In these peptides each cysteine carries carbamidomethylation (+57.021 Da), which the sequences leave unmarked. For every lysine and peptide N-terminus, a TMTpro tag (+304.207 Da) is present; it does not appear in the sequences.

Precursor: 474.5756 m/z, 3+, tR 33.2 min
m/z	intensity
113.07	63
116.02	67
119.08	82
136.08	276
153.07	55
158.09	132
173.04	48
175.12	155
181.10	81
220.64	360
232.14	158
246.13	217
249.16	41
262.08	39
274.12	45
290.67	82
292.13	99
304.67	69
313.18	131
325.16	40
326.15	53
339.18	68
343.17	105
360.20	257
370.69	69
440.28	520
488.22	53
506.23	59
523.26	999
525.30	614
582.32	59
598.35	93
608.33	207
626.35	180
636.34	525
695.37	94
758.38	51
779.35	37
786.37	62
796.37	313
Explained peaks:
y1 +R 175.12
y2 +G 232.14
y3 +Q 360.20
y4 +Y 523.26
y5 +I 636.34
y6 +C 796.37
b2 +YG 525.30
b3 +T 626.35
b4 +C 786.37
y1-NH3 158.09
y3-NH3 343.17
y4-NH3 506.23
y6-NH3 779.35
b3-H2O 608.33
a1 440.28
a3 598.35
a4 758.38
internal CI-CO 246.13
internal TC 262.08
internal CI 274.12
internal YQ 292.13
immonium Y 136.08
Best match: YGTCIYQGR (near certain)
Molecular formula: C56[13C]7H97N15[15N]2O18S; Theoretical neutral mass: 1420.7094 Da; Mass error: -3.1 ppm; Explained intensity: 77%; Bonds covered: 7 of 8; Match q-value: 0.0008; Measured neutral mass: 1420.705 Da; Residues whose order the peaks leave open: Y1-G2

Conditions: The origin of the sample is Homo sapiens. Digest: trypsin. Acquired on Orbitrap Exploris 480 with HCD.